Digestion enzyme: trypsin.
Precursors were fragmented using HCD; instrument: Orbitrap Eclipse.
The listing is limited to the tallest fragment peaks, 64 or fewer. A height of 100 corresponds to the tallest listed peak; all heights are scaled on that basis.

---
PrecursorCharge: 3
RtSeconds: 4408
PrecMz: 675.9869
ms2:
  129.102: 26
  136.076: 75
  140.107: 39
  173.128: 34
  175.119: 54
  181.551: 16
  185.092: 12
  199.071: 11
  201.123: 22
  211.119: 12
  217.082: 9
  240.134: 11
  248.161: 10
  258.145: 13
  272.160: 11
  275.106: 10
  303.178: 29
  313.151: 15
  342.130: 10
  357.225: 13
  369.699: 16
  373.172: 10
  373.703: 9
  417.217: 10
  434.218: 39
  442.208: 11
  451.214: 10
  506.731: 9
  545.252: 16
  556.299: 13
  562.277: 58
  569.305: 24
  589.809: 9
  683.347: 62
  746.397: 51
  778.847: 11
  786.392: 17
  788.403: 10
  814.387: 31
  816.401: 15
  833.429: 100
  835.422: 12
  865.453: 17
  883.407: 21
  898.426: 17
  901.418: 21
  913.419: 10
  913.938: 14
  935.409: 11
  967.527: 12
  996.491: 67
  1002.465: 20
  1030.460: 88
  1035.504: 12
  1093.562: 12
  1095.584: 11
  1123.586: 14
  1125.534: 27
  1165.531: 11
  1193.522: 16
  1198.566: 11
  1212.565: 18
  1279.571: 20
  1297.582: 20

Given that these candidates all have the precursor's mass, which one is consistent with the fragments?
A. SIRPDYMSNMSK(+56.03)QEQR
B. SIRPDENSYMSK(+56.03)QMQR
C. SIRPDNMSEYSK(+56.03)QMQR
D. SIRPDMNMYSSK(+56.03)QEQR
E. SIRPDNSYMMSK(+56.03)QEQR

The answer is SIRPDNMSEYSK(+56.03)QMQR, option C.

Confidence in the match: 0.90
Peak annotations: {"833.429": "y6", "1030.460": "b9", "136.076": "immonium Y", "996.491": "y7", "683.347": "b6", "562.277": "y4", "175.119": "y1", "746.397": "y5", "434.218": "y3", "173.128": "a2", "814.387": "b7", "303.178": "y2", "1125.534": "y8", "569.305": "b5", "201.123": "b2", "901.418": "b8", "883.407": "b8-H2O", "1002.465": "a9", "1212.565": "y9", "786.392": "a7", "1193.522": "b10", "545.252": "y4-NH3", "816.401": "y6-NH3", "357.225": "b3", "442.208": "b8-H2O^2+", "199.071": "internal-SE-H2O", "1165.531": "a10", "272.160": "internal-SK(+56.03)", "451.214": "b8^2+", "913.419": "y14^2+", "417.217": "y6^2+", "506.731": "b9-H2O^2+", "217.082": "internal-SE", "373.703": "y5^2+"}